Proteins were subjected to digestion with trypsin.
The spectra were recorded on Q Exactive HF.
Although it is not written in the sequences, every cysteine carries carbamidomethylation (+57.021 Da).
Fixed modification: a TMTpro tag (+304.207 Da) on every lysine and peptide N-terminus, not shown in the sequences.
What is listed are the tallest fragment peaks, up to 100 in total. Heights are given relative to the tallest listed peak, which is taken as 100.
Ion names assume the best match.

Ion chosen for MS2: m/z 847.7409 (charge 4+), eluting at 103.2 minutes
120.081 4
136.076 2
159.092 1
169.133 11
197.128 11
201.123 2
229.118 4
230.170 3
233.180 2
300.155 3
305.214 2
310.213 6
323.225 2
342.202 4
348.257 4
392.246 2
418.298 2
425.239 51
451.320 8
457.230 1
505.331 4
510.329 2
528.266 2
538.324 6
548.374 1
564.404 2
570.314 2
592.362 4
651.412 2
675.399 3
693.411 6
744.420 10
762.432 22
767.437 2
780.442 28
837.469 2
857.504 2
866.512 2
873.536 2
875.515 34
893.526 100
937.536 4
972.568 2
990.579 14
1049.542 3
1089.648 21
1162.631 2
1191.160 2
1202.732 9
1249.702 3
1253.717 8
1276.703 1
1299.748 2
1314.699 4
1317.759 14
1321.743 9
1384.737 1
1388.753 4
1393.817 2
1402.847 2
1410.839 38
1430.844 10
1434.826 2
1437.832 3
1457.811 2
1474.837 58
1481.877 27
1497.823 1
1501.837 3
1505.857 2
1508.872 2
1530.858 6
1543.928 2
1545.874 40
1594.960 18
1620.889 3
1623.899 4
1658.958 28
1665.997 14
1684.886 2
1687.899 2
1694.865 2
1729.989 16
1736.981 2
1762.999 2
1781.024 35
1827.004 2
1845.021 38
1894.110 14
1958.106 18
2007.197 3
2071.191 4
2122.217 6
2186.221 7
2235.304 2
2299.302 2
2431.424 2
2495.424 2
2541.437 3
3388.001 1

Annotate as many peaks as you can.
- y1 +K, 451.320
- y2 +I, 564.404
- y5 +PEM(ox), 937.536
- y10, 1474.837
- y11 +A, 1545.874
- y14 +DAI, 1845.021
- y15 +I, 1958.106
- y16 +L, 2071.191
- y17 +D, 2186.221
- y18 +L, 2299.302
- y20 +PV, 2495.424
- b1 +S, 392.246
- b2 +I, 505.331
- b3 +S, 592.362
- b4 +T, 693.411
- b5 +S, 780.442
- b6 +L, 893.526
- b7 +P, 990.579
- b8 +V, 1089.648
- b9 +L, 1202.732
- b10 +D, 1317.759
- b11 +L, 1430.844
- b12 +I, 1543.928
- b13 +D, 1658.958
- b14 +A, 1729.989
- y5-CH4SO, 873.536
- y10-CH4SO, 1410.839
- y10-NH3, 1457.811
- y11-CH4SO, 1481.877
- y12-CH4SO, 1594.960
- y13-CH4SO, 1665.997
- y14-CH4SO, 1781.024
- y14-H2O, 1827.004
- y15-CH4SO, 1894.110
- y16-CH4SO, 2007.197
- y17-CH4SO, 2122.217
- y18-CH4SO, 2235.304
- y20-CH4SO, 2431.424
- b4-H2O, 675.399
- b5-H2O, 762.432
- b6-H2O, 875.515
- b7-H2O, 972.568
- b10-H2O, 1299.748
- a11, 1402.847
- internal PV-CO, 169.133
- internal PV, 197.128
- internal IS, 201.123
- internal LD, 229.118
- internal IDA, 300.155
- internal LPV, 310.213
- internal LDL, 342.202
- internal PVLD, 425.239
- internal DLID, 457.230
- internal PVLDL, 538.324
- internal PVLDLI, 651.412
- whole tag, 305.214

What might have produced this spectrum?
SISTSLPVLDLIDAIAPNAVRPEM(ox)IK - near certain, 99%

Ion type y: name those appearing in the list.
y1, y2, y5, y10, y11, y14, y15, y16, y17, y18 and y20.

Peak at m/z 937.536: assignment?
For m/z 937.536, the assignment is y5: the last 5 residues (PEMIK), charge 1+.

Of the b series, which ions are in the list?
b1, b2, b3, b4, b5, b6, b7, b8, b9, b10, b11, b12, b13 and b14.